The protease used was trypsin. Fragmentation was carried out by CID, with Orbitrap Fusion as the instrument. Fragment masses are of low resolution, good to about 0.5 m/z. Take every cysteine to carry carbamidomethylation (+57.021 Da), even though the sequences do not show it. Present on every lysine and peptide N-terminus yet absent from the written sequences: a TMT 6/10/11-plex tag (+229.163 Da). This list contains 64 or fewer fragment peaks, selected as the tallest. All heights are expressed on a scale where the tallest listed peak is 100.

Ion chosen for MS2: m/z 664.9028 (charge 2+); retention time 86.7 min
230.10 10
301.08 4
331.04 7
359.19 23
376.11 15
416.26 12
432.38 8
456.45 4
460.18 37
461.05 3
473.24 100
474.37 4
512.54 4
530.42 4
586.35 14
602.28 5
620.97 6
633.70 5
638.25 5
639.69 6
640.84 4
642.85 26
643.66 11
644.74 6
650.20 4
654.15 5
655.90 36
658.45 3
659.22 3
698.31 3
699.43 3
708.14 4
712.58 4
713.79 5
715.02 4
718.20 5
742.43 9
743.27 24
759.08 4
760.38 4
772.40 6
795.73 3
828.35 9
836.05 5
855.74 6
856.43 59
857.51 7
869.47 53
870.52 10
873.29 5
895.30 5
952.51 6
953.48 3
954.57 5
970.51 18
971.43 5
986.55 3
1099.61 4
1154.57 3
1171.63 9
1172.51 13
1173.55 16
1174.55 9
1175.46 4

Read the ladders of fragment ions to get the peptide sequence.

For precursor m/z 664.9028 and charge 2+: neutral mass 1327.791 Da.

y series (read from the C-terminus; start 19.018, water plus a proton):
y1 376.11: +357.09 = K(+229.16)
y2 473.24: +97.13 = P
y3 586.35: +113.11 = L/I
y4 772.40: +186.05 = W
y5 869.47: +97.07 = P
y6 970.51: +101.04 = T
Beyond the last y ion, up to the whole peptide (MH+): 358.29 = E with the terminal +229.16

b series read N-terminus first; origin at a proton (1.007):
b1 359.19: +358.18 = E with the terminal +229.16
b2 460.18: +100.99 = T
b4 743.27: +283.09 = possibly P + W (order not shown)
b5 856.43: +113.16 = L/I
How far from the last b ion to MH+ minus water? 454.36 = possibly K(+229.16) + P (order not shown)

ETPWLPK, calculated mass 1327.791 Da, is the peptide that was matched. Telling L from I takes more than these masses.

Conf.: near certain, 99%
Explained peaks:
m/z 473.24: y(2)+
m/z 856.43: b(5)+
m/z 869.47: y(5)+
m/z 460.18: b(2)+
m/z 655.90: p-H2O++
m/z 743.27: b(4)+
m/z 359.19: b(1)+
m/z 970.51: y(6)+
m/z 376.11: y(1)+
m/z 586.35: y(3)+
m/z 870.52: y(5)+ iso1
m/z 828.35: a(5)+
m/z 857.51: b(5)+ iso1
m/z 772.40: y(4)+
m/z 952.51: y(6)-H2O+
m/z 971.43: y(6)+ iso1
m/z 474.37: y(2)+ iso1
m/z 461.05: b(2)+ iso1